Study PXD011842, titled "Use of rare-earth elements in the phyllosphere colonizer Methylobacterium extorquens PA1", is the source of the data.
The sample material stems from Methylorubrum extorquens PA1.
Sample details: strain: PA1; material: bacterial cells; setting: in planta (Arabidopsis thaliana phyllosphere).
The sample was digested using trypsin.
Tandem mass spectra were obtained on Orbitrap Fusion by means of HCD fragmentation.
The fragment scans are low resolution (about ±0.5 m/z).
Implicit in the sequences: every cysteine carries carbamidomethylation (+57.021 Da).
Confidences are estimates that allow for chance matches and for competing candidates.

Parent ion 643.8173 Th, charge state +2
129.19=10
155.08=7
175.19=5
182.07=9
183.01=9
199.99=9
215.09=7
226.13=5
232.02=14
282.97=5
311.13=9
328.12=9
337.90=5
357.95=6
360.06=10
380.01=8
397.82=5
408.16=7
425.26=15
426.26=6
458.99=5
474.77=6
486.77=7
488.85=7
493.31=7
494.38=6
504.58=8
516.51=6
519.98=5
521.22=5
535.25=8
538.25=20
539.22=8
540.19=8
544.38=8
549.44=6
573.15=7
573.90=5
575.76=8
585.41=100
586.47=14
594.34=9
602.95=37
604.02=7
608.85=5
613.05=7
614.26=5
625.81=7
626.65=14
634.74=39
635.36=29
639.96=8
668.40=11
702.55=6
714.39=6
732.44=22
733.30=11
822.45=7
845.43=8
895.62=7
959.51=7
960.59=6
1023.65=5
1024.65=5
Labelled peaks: 175.19 (y1), 232.02 (y2), 360.06 (y3), 585.41 (y5), 732.44 (y6), 845.43 (y7), 959.51 (y8), 544.38 (y9++), 199.99 (b2), 328.12 (b3), 215.09 (y2-NH3), 182.07 (b2-H2O), 183.01 (b2-NH3), 311.13 (b3-NH3), 425.26 (b4-NH3), 538.25 (b5-NH3), 634.74 (precursor-H2O++), 426.26 (b4-NH3 isotope), 539.22 (b5-NH3 isotope), 586.47 (y5 isotope), 733.30 (y6 isotope), 960.59 (y8 isotope)
Proposed peptide: QAQNLM(+15.99)PQQGR [99%]
PTMs: oxidation on M6 | Elemental formula: C51H87N19O18S | Monoisotopic mass: 1285.6197 Da | Bonds covered: 8 of 10 | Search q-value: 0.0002 | Precursor neutral mass: 1285.620 Da | Stretches of unproven order: Q1-A2, P7-Q8